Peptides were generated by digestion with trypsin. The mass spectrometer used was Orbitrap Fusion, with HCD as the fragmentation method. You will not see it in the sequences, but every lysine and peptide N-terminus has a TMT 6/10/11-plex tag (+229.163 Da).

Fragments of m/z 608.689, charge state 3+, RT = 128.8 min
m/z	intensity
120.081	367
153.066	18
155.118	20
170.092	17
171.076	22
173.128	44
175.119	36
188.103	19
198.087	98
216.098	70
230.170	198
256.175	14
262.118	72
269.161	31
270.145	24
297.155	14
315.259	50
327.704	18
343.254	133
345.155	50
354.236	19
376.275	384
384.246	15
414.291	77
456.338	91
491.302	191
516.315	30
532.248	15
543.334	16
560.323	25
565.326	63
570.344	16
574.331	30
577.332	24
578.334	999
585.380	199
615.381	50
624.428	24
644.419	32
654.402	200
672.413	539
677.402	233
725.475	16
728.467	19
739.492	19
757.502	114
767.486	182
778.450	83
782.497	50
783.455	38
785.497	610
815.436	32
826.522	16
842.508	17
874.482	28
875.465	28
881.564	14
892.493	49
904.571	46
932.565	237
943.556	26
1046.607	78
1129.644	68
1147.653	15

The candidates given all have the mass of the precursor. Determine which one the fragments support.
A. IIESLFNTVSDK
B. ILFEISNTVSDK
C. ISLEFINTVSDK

IIESLFNTVSDK, option A. Counting the matched b and y ions gives 14 for A, 11 for B and 11 for C.

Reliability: confident, 99%
Marked peaks:
m/z 578.334: y3
m/z 785.497: b5
m/z 672.413: b4
m/z 376.275: y1
m/z 120.081: imm F
m/z 932.565: b6
m/z 677.402: y4
m/z 654.402: b4-H2O
m/z 585.380: b3
m/z 230.170: whole tag
m/z 491.302: y2
m/z 767.486: b5-H2O
m/z 343.254: b1
m/z 757.502: a5
m/z 198.087: internal NT-H2O
m/z 456.338: b2
m/z 778.450: y5
m/z 1046.607: b7
m/z 262.118: internal FN
m/z 216.098: internal NT
m/z 1129.644: b8-H2O
m/z 315.259: a1
m/z 892.493: y6
m/z 904.571: a6
m/z 644.419: a4
m/z 874.482: y6-H2O
m/z 875.465: y6-NH3
m/z 560.323: y3-H2O
m/z 188.103: internal NT-CO
m/z 1147.653: b8